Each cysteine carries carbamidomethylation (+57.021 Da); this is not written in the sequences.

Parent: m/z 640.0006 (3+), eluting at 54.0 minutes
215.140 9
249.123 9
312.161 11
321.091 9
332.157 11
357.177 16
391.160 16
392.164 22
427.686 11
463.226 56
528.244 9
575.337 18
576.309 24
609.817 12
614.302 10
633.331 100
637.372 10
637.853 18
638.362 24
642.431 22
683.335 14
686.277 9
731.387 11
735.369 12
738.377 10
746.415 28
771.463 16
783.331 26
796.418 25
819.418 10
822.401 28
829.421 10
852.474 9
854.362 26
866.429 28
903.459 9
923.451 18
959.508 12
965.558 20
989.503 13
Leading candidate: LAWIRPDLVAPHMDHF
Estimated probability: 75%
Observed mass: 1916.980 Da
Fragment annotation: 686.277 is y5; 783.331 is y6 +P; 392.164 is y6^2; 854.362 is y7 +A; 427.686 is y7^2; 852.474 is b7; 965.558 is b8 +L

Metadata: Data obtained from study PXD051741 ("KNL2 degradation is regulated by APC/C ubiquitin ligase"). Species sampled: Arabidopsis thaliana. The sample: extract: IgG bead affinity purification, in-gel tryptic digest. Peptides were generated by digestion with trypsin. The instrument in this experiment was maXis.